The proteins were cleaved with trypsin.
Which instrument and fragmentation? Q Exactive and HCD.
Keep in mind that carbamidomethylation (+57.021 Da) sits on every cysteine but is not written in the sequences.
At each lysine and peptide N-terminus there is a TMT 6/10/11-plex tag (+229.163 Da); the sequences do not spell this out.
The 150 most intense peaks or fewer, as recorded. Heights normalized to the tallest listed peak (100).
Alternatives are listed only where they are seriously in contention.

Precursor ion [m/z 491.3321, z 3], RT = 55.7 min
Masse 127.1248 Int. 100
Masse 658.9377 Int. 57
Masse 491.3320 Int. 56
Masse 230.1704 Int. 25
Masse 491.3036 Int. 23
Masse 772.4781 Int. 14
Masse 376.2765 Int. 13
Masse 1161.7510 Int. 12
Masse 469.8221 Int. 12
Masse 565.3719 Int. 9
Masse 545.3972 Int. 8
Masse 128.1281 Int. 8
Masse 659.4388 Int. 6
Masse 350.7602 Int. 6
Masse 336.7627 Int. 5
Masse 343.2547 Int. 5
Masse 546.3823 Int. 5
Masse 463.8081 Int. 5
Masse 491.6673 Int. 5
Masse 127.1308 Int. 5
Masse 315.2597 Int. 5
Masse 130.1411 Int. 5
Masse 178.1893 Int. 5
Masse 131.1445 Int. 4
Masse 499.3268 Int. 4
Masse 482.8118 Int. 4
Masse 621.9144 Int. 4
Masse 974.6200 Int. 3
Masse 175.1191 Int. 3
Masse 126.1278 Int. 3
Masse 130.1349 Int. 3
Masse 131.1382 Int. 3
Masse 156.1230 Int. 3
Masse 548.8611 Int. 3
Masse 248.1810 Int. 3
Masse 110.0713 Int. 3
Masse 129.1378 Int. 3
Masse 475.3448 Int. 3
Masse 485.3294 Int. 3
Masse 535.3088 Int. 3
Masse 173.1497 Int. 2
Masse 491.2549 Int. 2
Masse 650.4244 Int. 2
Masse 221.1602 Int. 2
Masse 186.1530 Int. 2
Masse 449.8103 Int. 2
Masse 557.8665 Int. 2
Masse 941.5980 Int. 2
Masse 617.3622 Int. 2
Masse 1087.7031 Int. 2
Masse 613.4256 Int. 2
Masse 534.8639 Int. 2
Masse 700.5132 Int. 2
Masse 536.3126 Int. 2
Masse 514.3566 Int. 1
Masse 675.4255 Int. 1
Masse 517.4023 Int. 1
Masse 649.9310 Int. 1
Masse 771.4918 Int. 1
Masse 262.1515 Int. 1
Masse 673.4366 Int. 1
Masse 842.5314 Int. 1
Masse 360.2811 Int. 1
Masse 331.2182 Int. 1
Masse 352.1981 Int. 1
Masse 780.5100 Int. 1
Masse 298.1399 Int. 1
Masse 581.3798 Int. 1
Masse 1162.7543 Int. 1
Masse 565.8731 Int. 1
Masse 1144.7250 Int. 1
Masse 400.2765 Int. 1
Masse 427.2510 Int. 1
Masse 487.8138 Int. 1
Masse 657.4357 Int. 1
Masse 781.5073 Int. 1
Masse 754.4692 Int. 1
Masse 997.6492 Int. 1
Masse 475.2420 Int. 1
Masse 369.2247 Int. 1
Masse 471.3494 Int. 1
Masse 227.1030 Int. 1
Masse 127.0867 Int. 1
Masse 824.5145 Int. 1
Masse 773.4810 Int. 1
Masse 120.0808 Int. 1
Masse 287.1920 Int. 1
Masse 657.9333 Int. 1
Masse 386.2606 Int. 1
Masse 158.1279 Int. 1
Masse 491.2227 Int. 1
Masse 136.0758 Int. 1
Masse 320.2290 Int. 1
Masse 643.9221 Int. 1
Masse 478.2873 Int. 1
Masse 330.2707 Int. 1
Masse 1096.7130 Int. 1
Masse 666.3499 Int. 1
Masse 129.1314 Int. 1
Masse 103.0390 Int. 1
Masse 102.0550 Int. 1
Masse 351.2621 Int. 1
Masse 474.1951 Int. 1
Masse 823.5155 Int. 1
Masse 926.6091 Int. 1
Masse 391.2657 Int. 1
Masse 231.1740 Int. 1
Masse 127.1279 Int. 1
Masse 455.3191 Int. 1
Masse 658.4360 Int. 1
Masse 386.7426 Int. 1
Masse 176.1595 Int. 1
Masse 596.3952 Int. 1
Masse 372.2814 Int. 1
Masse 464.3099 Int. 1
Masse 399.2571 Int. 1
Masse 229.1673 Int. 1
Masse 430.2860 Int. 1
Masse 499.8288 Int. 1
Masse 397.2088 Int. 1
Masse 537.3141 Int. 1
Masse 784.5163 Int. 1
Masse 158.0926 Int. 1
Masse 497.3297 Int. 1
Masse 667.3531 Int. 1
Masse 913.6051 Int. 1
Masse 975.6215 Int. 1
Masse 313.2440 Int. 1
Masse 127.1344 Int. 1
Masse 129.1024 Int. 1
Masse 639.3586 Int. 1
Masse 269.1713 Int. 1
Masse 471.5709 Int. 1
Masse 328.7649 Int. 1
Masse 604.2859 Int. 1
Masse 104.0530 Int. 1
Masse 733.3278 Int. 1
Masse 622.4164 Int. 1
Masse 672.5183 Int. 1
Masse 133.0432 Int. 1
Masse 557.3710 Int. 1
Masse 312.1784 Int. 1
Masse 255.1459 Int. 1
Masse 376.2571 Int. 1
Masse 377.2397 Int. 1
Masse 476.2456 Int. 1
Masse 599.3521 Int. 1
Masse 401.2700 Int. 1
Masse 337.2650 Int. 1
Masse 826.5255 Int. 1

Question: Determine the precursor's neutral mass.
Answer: With 1.00728 as the proton mass, (m/z − 1.00728) × 3 = 1470.974 Da.

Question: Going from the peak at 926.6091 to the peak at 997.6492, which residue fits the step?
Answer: Observed 71.0401, residue mass 71.0371, matched to alanine (A).

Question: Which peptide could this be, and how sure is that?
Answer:
#1 IKPEAVK - very strong, 99%

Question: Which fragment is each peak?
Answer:
reporter ion 127.1248
precursor^3+ 491.3320
whole tag 230.1704
y5 772.4781
y1 376.2765
y6^2+ 565.3719
reporter ion 128.1281
b2^2+ 350.7602
b1 343.2547
y3 546.3823
b4^2+ 463.8081
precursor^3+ M+1 491.6673
reporter ion 127.1308
a1 315.2597
reporter ion 130.1411
reporter ion 131.1445
b5^2+ 499.3268
reporter ion 126.1278
reporter ion 130.1349
reporter ion 131.1382
b6^2+ 548.8611
reporter ion 129.1378
y2 475.3448
precursor-H2O^3+ 485.3294
b2 700.5132
y4 675.4255
int PEA 298.1399
y6^2+ M+1 565.8731
y5-H2O 754.4692
b5 997.6492
y5 M+1 773.4810
b6 1096.7130
reporter ion 129.1314
imm. E 102.0550
b2^2+ M+1 351.2621
b4 926.6091
whole tag M+1 231.1740
reporter ion 127.1279
y5^2+ 386.7426
b4^2+ M+1 464.3099
b5^2+ M+1 499.8288
int PEAV 397.2088
reporter ion 127.1344
a2 672.5183
Probable co-eluting peptide: TFGMAEEYHR [z=3] - y1 175.1191, y2 312.1784, y3 475.2420, b2 478.2873, b3 535.3088, y4 604.2859, b4 666.3499, y5 733.3278